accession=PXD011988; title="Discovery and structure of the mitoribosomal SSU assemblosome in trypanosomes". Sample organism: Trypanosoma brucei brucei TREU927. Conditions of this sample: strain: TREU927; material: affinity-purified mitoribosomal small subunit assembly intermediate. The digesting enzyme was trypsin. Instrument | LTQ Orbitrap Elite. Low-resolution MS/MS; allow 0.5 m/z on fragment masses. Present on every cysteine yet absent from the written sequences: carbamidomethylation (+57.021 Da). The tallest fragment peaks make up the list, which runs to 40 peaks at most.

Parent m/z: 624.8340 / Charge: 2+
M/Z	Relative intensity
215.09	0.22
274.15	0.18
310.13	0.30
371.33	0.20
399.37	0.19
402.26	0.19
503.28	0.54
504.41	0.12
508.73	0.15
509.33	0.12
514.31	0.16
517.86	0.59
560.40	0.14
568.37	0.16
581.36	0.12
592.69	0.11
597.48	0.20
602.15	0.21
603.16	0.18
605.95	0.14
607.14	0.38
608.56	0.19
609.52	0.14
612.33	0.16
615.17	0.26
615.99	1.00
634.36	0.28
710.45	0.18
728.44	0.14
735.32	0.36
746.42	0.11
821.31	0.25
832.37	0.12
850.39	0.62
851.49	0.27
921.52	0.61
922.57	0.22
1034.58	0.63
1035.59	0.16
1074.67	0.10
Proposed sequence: ITLADTMTQVR
Estimated probability: 0.99
Alternatives: nothing close
Mods: none
Formula: C52H93N15O18S
Mass error: -0.7 ppm
Share of listed intensity explained: 72%
Cleavages seen: 10 of 10
Protein match: Uncharacterized protein (Tb09.244.2670, Q38CY1)
Location: 77-87
Order not shown by the fragments: none
Fragment annotation: 274.15 = y2; 402.26 = y3; 503.28 = y4; 634.36 = y5; 735.32 = y6; 850.39 = y7; 921.52 = y8; 1034.58 = y9; 517.86 = y9^2; 568.37 = y10^2; 215.09 = b2; 399.37 = b4; 514.31 = b5; 746.42 = b7; 1074.67 = b10; 832.37 = y7-H2O; 310.13 = b3-H2O; 728.44 = b7-H2O; 371.33 = a4; 615.99 = parent-H2O^2; 504.41 = y4 13C; 851.49 = y7 13C; 922.57 = y8 13C; 1035.59 = y9 13C